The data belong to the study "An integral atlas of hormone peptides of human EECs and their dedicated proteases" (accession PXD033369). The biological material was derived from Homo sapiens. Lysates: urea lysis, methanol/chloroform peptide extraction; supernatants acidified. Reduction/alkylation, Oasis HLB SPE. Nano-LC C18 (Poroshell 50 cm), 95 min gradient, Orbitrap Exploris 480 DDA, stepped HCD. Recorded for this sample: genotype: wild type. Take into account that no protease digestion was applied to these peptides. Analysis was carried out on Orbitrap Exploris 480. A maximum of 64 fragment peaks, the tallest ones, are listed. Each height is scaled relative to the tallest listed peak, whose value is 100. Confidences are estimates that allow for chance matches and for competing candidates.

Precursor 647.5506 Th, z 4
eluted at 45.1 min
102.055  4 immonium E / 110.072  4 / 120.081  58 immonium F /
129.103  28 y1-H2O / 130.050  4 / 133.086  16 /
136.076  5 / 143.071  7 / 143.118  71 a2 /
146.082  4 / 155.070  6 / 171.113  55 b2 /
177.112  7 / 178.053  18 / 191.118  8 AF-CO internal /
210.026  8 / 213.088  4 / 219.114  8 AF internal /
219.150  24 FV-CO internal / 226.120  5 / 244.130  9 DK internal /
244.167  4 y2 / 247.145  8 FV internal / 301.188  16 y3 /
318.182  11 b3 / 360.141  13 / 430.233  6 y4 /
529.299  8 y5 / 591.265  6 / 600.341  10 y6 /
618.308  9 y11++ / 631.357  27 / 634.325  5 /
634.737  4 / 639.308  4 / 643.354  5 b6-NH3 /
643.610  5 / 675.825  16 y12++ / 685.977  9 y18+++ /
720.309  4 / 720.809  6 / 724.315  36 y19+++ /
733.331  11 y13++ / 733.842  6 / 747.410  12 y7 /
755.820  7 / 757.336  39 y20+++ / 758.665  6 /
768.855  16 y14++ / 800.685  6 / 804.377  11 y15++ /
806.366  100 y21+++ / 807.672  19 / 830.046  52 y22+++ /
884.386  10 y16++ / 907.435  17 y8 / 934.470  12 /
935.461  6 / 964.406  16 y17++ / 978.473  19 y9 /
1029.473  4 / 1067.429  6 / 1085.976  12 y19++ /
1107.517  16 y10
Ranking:
  VAFVDKC(cam)C(cam)AADDKEAC(cam)FAVEGPK (confidence 99%)
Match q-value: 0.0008; From protein: Albumin (ALB, P02769); Organism: Bos taurus